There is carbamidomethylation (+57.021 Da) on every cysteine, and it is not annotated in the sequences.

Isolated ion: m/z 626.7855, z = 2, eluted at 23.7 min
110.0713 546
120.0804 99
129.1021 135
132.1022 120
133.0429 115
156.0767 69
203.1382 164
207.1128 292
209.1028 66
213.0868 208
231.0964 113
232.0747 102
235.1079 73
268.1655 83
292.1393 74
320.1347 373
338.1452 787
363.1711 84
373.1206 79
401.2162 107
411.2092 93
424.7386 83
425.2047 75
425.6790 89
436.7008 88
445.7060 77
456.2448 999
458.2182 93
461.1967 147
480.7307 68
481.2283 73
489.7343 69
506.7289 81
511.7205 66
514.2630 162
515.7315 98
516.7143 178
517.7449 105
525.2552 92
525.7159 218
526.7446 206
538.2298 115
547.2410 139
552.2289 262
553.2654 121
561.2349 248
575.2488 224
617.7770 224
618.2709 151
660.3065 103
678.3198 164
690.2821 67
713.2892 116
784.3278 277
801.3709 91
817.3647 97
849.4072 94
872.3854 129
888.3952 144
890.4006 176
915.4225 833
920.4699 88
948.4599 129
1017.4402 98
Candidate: EAHPKDPDCAL
Match confidence: very strong
Modifications: only the fixed ones
Calculated mass: 1251.5554 Da
Error: +0.8 ppm
Neutral mass: 1251.556 Da
Order not shown by the fragments: E1-A2, P4-K5, P7-D8
Fragment matches:
110.0713 546 immonium H
120.0804 99 ?
129.1021 135 ?
132.1022 120 y(1)
133.0429 115 immonium C(cam)
156.0767 69 ?
203.1382 164 y(2)
207.1128 292 ?
209.1028 66 int(AH)
213.0868 208 int(DP)
231.0964 113 ?
232.0747 102 int(CA)
235.1079 73 ?
268.1655 83 ?
292.1393 74 ?
320.1347 373 b(3)-H2O
338.1452 787 b(3)
363.1711 84 y(3)
373.1206 79 ?
401.2162 107 ?
411.2092 93 ?
424.7386 83 ?
425.2047 75 ?
425.6790 89 ?
436.7008 88 b(8)-H2O²⁺
445.7060 77 b(8)²⁺
456.2448 999 ?
458.2182 93 y(8)²⁺
461.1967 147 ?
480.7307 68 ?
481.2283 73 ?
489.7343 69 ?
506.7289 81 ?
511.7205 66 ?
514.2630 162 ?
515.7315 98 ?
516.7143 178 b(9)-H2O²⁺
517.7449 105 y(9)-H2O²⁺
525.2552 92 ?
525.7159 218 b(9)²⁺
526.7446 206 y(9)²⁺
538.2298 115 ?
547.2410 139 ?
552.2289 262 b(10)-H2O²⁺
553.2654 121 y(10)-H2O²⁺
561.2349 248 b(10)²⁺
575.2488 224 y(5)
617.7770 224 precursor-H2O²⁺
618.2709 151 precursor-NH3²⁺
660.3065 103 b(6)-H2O
678.3198 164 b(6)
690.2821 67 y(6)
713.2892 116 int(PKDPDC)
784.3278 277 ?
801.3709 91 ?
817.3647 97 ?
849.4072 94 ?
872.3854 129 b(8)-H2O
888.3952 144 ?
890.4006 176 b(8)
915.4225 833 y(8)
920.4699 88 ?
948.4599 129 ?
1017.4402 98 ?

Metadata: Fragmentation by HCD. Material: synthetic peptides.